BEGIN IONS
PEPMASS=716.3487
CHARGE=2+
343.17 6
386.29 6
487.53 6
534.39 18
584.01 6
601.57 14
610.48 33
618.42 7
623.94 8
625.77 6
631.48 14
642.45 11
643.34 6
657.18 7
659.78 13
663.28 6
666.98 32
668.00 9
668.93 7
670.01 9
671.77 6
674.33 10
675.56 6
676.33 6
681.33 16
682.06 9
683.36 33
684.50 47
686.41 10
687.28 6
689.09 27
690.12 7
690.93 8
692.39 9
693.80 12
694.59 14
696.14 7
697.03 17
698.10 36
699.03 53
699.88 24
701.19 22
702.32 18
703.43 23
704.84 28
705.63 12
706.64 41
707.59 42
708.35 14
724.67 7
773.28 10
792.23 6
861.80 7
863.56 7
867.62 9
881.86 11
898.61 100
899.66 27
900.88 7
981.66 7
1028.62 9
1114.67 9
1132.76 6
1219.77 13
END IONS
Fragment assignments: 343.17: y3; 487.53: y5; 534.39: b5; 601.57: y6; 610.48: y12++; 631.48: b6; 684.50: b7-H2O; 707.59: parent-H2O++; 898.61: y9; 899.66: y9 M+1; 1028.62: y10-NH3; 1114.67: y11-H2O; 1132.76: y11; 1219.77: y12
Shortlist: {"LVSSM(+15.99)PAENGSPAR": "99%"}
Calculated mass: 1430.6824 Da
Precursor error: +0.3 ppm
Bonds covered: 7 of 13
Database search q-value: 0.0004
Order taken from the database: L1-V2, S4-M5, A7-E8, G10-S11, P12-R14

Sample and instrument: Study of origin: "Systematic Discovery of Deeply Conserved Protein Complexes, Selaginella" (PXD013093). Sampled organism(s): Selaginella moellendorffii. Recorded for this sample: run type: fraction series; material: green tissue; extract: native protein extract, size exclusion chromatography; fraction: SEC fraction 05. Digestion enzyme: trypsin. MS instrument: Orbitrap Fusion Lumos. Fragment masses are of low resolution, good to about 0.5 m/z.